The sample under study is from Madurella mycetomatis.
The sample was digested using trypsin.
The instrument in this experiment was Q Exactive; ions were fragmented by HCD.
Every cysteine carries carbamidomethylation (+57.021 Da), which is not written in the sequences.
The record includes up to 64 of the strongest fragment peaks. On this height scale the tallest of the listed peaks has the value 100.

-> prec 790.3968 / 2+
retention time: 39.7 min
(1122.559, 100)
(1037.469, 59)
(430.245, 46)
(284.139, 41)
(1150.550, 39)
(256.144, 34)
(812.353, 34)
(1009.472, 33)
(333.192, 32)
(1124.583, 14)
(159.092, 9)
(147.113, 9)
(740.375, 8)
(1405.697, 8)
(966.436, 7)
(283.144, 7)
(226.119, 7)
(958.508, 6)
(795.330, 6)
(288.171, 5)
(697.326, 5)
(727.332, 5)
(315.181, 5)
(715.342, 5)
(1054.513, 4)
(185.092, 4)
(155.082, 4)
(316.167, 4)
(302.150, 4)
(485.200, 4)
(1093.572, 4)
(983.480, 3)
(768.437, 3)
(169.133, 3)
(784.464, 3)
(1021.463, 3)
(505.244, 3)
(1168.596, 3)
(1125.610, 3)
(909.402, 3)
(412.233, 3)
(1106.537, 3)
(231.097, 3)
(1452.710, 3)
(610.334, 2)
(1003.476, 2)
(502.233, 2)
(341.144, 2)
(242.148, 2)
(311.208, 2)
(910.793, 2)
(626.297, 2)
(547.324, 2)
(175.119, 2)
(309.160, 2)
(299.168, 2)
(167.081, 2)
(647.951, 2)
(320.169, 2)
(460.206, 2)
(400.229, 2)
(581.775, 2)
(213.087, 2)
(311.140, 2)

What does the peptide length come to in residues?
Length: 13 residues.

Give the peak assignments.
y1 +K 147.113, y2 +W 333.192, y3 +P 430.245, y7 768.437, y10 +ERD 1168.596, b2 +FY 311.140, b5 +TER 697.326, b6 +D 812.353, b7 +P 909.402, b8 +G 966.436, b9 +A 1037.469, b10 +I 1150.550, y2-H2O 315.181, y2-NH3 316.167, y3-H2O 412.233, b6-NH3 795.330, a2 283.144, a9 1009.472, a10 1122.559, internal PG 155.082, internal DP-CO 185.092, internal DP 213.087, internal PGA 226.119, internal TE 231.097, internal GAI 242.148, internal PW-CO 256.144, internal PW 284.139, internal DPGA 341.144, immonium W 159.092

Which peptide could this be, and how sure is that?
1) FYTERDPGAIPWK | 0.99

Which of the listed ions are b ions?
b2, b5, b6, b7, b8, b9 and b10.

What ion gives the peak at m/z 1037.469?
Peak at m/z 1037.469, assigned b9: the first 9 residues (FYTERDPGA), charge 1+.

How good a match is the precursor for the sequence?
Since the calculated m/z is 790.3988, the error works out to -2.5 ppm.

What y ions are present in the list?
y1, y2, y3, y7 and y10.